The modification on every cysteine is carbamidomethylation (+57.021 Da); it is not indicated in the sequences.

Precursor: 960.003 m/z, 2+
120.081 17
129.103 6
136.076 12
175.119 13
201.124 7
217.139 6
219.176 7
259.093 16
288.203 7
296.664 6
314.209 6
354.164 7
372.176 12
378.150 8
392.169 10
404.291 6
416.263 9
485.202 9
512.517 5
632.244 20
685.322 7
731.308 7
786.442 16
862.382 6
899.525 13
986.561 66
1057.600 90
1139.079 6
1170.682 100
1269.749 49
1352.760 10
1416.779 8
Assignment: EELMM[Oxidation]VLASLEQLQIR
Confidence: very high
Also possible: none
Molecular formula: C82H143N21O27S2 | Theoretical neutral mass: 1917.9904 Da | Explained intensity: 84% | Backbone bonds with an ion: 12 of 15 | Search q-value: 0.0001 | Source protein: Laminin subunit alpha-5 (LAMA5, O15230)
Fragment matches: y1 = 175.119, int SL = 201.124, b2 = 259.093, y2 = 288.203, b3-H2O = 354.164, b3 = 372.176, int MM[Oxidation]V = 378.150, int LMM[Oxidation] = 392.169, y3 = 416.263, b4-H2O = 485.202, b5-H2O = 632.244, b6-CH4SO = 685.322, b6-H2O = 731.308, y6 = 786.442, y7 = 899.525, y8 = 986.561, y9 = 1057.600, y10 = 1170.682, y11 = 1269.749, y12 = 1416.779

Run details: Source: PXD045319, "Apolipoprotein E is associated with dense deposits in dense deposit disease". The sample under study is from Homo sapiens. Sample conditions: material: laser-microdissected glomeruli (FFPE kidney biopsy). Digested with trypsin.